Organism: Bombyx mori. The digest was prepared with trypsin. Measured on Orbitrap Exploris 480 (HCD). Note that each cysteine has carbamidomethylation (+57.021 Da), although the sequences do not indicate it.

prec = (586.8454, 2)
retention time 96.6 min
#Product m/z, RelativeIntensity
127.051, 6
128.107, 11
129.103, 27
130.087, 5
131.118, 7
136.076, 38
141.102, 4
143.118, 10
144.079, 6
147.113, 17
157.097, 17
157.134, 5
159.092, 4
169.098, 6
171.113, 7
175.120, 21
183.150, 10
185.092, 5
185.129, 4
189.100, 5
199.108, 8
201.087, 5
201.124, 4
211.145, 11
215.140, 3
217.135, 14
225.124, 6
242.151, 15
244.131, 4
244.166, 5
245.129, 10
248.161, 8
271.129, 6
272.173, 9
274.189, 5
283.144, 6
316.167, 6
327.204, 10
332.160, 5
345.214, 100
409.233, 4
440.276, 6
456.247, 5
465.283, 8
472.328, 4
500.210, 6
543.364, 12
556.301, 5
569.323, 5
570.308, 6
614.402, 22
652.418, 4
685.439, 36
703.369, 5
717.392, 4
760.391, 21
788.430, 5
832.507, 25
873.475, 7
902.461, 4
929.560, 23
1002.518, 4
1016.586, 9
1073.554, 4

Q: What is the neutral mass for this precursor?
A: In daltons, 1171.676, from (m/z − 1.00728) × 2.

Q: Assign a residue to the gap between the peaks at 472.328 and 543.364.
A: The spacing comes out at 71.036. That corresponds to alanine (A), residue mass 71.037.

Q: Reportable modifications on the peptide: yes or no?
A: Modifications to report: none.

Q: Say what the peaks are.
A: 175.12 y1 | 472.33 y4 | 543.36 y5 | 614.40 y6 | 685.44 y7 | 832.51 y8 | 929.56 y9 | 465.28 y9^2+ | 1016.59 y10 | 157.10 b2 | 244.13 b3 | 129.10 a2 | 316.17 int(PFA) | 327.20 int(AAAL) | 332.16 int(SPF)

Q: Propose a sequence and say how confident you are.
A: GVSPFAAALIAR
Confidence in the match: near certain, 99%